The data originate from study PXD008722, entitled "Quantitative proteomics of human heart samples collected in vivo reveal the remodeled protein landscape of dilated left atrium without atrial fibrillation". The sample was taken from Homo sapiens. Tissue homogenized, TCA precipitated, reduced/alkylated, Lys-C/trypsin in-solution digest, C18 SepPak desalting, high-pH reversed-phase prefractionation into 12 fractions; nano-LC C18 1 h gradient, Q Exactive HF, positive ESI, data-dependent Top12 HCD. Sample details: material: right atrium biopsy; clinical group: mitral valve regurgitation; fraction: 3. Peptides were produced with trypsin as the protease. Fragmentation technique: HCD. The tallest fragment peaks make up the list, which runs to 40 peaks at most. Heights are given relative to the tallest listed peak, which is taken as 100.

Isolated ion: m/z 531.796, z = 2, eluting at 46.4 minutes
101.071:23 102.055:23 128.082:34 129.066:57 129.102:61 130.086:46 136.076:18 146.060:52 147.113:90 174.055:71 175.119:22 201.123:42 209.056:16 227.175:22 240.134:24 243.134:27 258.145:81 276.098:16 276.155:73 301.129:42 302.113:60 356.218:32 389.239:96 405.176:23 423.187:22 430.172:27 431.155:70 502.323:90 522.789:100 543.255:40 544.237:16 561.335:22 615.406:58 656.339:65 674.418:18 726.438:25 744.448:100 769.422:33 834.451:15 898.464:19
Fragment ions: 101.071 -> a1 | 102.055 -> Imm-E | 129.102 -> y1-H2O | 130.086 -> y1-NH3 | 147.113 -> y1 | 227.175 -> internal LL | 243.134 -> internal EL | 258.145 -> y2-H2O | 276.155 -> y2 | 301.129 -> b2-H2O | 302.113 -> b2-NH3 | 356.218 -> internal ELL | 389.239 -> y3 | 430.172 -> b3-H2O | 431.155 -> b3-NH3 | 502.323 -> y4 | 522.789 -> parent-H2O++ | 543.255 -> b4-H2O | 544.237 -> b4-NH3 | 615.406 -> y5 | 656.339 -> b5-H2O | 726.438 -> y6-H2O | 744.448 -> y6 | 769.422 -> b6-H2O | 898.464 -> b7-H2O
Candidate peptides:
1. QW(kyn)ELLLEK | 90%
PTMs: oxidation to kynurenine on W2 | Chemical formula: C49H79N11O15 | Calculated monoisotopic mass: 1061.5757 Da | Intensity explained: 74% | From protein: Spectrin alpha chain, non-erythrocytic 1 (SPTAN1, Q13813) | Residues: 130-137 | Taxon: Homo sapiens | Measured neutral mass: 1061.577 Da